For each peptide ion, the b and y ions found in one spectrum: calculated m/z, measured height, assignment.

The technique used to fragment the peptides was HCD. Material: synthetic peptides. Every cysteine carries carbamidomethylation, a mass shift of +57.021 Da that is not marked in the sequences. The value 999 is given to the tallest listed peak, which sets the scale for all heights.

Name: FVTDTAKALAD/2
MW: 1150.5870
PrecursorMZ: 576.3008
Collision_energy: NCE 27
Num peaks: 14
134.045 200 y1
205.082 210 y2
247.144 519 b2
348.192 80 b3
463.219 30 b4
474.263 20 b9++
517.298 50 y5
689.383 150 y7
804.410 170 y8
834.436 100 b8
905.457 999 y9
947.520 120 b9
1004.526 50 y10
1018.557 40 b10

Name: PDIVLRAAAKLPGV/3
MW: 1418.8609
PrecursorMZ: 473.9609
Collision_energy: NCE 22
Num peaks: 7
213.087 375 b2
272.160 375 y3
498.322 250 y10++
547.856 375 y11++
574.861 250 b11++
604.398 874 y12++
661.911 999 y13++

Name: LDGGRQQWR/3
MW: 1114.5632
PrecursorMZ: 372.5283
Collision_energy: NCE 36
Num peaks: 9
175.119 549 y1
229.118 20 b2
361.198 250 y2
415.723 20 y6++
444.233 999 y7++
471.233 70 b8++
489.257 220 y3
501.747 400 y8++
617.315 340 y4

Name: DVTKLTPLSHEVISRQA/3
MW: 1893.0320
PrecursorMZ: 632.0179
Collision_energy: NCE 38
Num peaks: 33
215.103 709 b2
218.114 80 y2
316.150 200 b3
329.692 10 b6++
374.215 100 y3
378.219 30 b7++
461.247 480 y4
470.254 490 y8++
513.770 310 y9++
546.806 70 b10++
557.329 190 b5
570.312 80 y10++
574.331 699 y5
611.327 120 b11++
618.838 919 y11++
658.377 200 b6
660.862 70 b12++
669.362 390 y12++
673.399 999 y6
717.404 70 b13++
725.904 140 y13++
755.430 20 b7
789.952 100 y14++
802.442 919 y7
840.476 70 y15++
868.514 50 b8
939.501 310 y8
955.546 80 b9
1026.533 340 y9
1139.617 100 y10
1236.670 390 y11
1337.717 60 y12
1450.801 30 y13